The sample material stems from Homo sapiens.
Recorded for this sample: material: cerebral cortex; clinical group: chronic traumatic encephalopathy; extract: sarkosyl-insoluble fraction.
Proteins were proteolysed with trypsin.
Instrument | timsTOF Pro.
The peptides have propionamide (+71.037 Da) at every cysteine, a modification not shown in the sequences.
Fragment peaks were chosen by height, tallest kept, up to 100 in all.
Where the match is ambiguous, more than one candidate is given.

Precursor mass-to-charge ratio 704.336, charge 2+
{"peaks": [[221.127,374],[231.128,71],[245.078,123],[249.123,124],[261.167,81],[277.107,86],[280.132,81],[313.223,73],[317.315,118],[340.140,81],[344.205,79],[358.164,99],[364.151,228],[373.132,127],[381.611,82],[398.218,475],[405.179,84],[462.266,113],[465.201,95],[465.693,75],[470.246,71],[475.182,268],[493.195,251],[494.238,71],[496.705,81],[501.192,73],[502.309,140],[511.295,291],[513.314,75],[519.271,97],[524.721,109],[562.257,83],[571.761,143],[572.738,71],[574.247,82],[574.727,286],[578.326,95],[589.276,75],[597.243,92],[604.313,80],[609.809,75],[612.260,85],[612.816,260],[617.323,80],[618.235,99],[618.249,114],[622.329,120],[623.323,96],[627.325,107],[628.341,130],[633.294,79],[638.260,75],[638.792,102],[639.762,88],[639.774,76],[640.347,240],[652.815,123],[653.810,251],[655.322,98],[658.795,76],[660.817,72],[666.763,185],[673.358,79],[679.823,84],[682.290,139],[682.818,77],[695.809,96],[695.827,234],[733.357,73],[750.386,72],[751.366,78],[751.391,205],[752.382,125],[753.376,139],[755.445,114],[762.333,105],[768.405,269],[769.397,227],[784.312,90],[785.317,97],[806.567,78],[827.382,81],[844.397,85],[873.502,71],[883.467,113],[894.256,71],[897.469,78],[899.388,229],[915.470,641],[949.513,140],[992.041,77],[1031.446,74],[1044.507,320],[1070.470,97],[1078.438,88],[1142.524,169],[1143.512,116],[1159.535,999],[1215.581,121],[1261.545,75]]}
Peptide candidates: {"TFDEFQELHNK": "99%"}
Formula: C63H90N16O21
Monoisotopic mass: 1406.6466 Da
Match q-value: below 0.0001
Source protein: Phosphatidylinositol 4-phosphate 3-kinase C2 domain-containing subunit alpha (PIK3C2A, O00443)
Position in protein: 1462-1472
Protein's organism: Homo sapiens
Neutral mass: 1406.657 Da
Order taken from the database: none
Fragment ions: 221.127 = a2, 245.078 = int(DE), 249.123 = b2, 364.151 = b3, 398.218 = y3, 405.179 = int(EFQ), 465.201 = a4, 475.182 = b4-H2O, 493.195 = b4, 494.238 = int(ELHN), 511.295 = y4, 571.761 = y9-NH3²⁺, 574.247 = b9²⁺, 622.329 = y5-H2O, 623.323 = y5-NH3, 640.347 = y5, 653.810 = y10²⁺, 695.809 = precursor-NH3²⁺, 750.386 = y6-H2O, 751.366 = y6-NH3, 768.405 = y6, 897.469 = y7-H2O, 915.470 = y7, 1044.507 = y8, 1142.524 = y9-NH3, 1159.535 = y9, 1261.545 = b10